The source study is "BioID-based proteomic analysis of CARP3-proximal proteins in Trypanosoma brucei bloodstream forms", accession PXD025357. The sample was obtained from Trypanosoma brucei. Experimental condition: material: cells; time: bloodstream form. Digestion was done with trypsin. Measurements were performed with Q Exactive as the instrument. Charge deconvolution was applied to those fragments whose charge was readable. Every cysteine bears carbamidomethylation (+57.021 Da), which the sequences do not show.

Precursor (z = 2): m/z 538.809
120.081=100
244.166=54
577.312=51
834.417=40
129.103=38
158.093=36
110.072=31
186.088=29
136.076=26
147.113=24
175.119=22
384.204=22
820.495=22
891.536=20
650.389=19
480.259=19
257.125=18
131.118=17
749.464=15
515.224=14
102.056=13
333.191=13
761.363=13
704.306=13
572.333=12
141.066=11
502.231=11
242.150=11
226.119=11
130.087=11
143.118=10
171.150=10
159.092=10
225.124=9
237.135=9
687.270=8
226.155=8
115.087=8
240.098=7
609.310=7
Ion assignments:
F immonium	120.081
y1-H2O	129.103
a2	158.093
b2	186.088
y1	147.113
y8	820.495
y9	891.536
y6	650.389
b3	257.125
y7	749.464
int(AAV)	242.150
y1-NH3	130.087
b3-NH3	240.098
Proposed peptide: NAAAVFTLAAK
Estimated probability: 0.99
Mods: none; Calculated monoisotopic mass: 1075.6026 Da; Intensity explained: 43%; Cleavages seen: 5 of 10